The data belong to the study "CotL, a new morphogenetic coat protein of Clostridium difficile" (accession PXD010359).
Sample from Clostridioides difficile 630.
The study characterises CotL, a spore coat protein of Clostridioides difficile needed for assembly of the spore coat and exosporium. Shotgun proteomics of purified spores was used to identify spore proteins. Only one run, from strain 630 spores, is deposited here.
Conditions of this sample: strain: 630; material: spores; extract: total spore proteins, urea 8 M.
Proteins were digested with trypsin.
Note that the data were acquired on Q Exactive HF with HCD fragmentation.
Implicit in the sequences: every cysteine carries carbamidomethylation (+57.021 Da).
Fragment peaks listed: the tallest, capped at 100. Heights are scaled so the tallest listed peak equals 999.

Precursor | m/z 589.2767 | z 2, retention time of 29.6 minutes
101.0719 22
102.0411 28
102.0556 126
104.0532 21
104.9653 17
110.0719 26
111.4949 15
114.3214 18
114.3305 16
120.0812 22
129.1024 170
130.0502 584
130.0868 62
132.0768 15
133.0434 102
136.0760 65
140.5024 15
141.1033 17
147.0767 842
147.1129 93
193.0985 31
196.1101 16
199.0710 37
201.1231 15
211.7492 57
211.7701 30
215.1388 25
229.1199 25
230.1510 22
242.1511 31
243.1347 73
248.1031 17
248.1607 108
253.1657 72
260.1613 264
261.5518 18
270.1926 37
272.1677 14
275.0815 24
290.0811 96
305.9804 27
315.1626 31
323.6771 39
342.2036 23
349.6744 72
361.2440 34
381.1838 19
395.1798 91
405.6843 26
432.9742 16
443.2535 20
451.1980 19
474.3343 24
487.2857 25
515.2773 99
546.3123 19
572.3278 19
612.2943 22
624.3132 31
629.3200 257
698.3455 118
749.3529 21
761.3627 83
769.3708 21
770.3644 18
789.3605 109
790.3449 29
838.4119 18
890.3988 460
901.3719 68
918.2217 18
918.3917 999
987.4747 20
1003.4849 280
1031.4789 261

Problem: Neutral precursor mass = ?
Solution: The expression (m/z − 1.00728) × 2 evaluates to 1176.539 Da.

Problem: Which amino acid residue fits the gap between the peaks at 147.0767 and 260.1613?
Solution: The two peaks differ by 113.0846; this matches leucine or isoleucine (L/I), residue mass 113.0841.

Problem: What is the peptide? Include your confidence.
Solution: LRGGMNCELQ
How sure: 0.99

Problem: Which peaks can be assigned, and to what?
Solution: b8 = 918.39; y1 = 147.08; y1-NH3 = 130.05; a8 = 890.40; a9 = 1003.48; y2 = 260.16; b9 = 1031.48; b6 = 629.32; imm. E = 102.06; imm. C(cam) = 133.04; b5 = 515.28; internal-CE = 290.08; b7++ = 395.18; y2-NH3 = 243.13; b2-NH3 = 253.17; b8-NH3 = 901.37; b2 = 270.19; y2-H2O = 242.15; b6++ = 315.16; a5 = 487.29; internal-NC = 275.08; imm. Q = 101.07; b6-NH3 = 612.29; imm. M = 104.05

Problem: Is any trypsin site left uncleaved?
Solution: missed=1; after R2.

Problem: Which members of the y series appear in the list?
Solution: y1 and y2.

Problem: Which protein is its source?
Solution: Protein-arginine kinase (mcsB, Q18CB0), residues 332 to 341.